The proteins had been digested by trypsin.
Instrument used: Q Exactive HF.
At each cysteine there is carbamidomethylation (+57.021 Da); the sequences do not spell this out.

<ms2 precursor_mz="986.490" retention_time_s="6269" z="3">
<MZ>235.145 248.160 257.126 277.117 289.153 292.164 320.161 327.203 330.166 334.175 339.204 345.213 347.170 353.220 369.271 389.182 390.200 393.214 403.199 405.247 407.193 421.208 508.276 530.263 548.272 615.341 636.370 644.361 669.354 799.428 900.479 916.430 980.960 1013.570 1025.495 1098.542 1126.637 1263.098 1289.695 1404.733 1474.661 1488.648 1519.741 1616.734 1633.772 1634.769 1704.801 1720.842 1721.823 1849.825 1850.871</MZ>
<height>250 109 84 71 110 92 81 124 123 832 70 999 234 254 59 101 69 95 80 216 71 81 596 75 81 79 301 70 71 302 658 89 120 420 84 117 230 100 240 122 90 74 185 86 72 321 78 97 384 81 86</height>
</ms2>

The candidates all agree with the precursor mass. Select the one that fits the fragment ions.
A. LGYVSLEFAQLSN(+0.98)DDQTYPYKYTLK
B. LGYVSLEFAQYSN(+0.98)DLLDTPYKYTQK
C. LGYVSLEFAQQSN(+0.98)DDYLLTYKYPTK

LGYVSLEFAQQSN(+0.98)DDYLLTYKYPTK, candidate C.

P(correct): 85%
Marked peaks: 345.213 -> y_3, 334.175 -> b_3, 900.479 -> y_7, 508.276 -> y_4, 1013.570 -> y_8, 1721.823 -> y_14, 1634.769 -> y_13, 799.428 -> y_6, 636.370 -> y_5, 1289.695 -> y_10, 347.170 -> int FAQ, 1126.637 -> y_9, 1519.741 -> y_12, 327.203 -> y_3-H2O, 330.166 -> int SLE, 1404.733 -> y_11, 980.960 -> y_16-NH3++, 1098.542 -> y_18++, 248.160 -> y_2, 1263.098 -> y_21++, 393.214 -> int TYK, 292.164 -> int YK, 916.430 -> y_15-H2O++, 257.126 -> int QQ, 320.161 -> int GYV, 615.341 -> b_6-H2O, 1704.801 -> y_14-NH3, 407.193 -> int GYVS, 277.117 -> int EF, 390.200 -> int LEF